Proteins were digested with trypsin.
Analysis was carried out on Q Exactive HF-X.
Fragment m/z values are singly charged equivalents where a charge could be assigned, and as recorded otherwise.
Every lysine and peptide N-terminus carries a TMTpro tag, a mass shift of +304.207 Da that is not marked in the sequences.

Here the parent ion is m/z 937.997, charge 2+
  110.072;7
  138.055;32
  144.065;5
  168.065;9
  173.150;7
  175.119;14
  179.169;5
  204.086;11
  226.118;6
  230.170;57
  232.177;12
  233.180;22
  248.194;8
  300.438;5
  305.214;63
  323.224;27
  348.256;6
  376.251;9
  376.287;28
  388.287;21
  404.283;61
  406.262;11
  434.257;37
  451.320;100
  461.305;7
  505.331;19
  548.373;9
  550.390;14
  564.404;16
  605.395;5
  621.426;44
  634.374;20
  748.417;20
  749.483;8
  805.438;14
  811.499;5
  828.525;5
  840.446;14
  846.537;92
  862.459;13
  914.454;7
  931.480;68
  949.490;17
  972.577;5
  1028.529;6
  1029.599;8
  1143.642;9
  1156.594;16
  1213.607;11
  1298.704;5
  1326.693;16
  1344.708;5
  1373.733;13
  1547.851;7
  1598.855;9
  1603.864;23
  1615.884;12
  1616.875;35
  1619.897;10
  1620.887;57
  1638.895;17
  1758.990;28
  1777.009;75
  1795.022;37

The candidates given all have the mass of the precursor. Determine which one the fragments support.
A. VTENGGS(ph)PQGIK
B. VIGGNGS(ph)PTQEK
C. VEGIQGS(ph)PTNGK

Option A: VTENGGS(ph)PQGIK. Matched b and y ions by option: 11 for A, 2 for B and 2 for C.

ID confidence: 99%
Identified fragments:
226.118  PQ internal
305.214  whole tag
376.287  a1
404.283  b1
451.320  y1
505.331  b2
564.404  y2
621.426  y3
634.374  b3
748.417  b4
749.483  y4
805.438  b5
846.537  y5
862.459  b6
931.480  b7-H3PO4
972.577  y7-H3PO4
1028.529  b8-H3PO4
1029.599  y8-H3PO4
1143.642  y9-H3PO4
1156.594  b9-H3PO4
1213.607  b10-H3PO4
1326.693  b11-H3PO4
1373.733  y11-H3PO4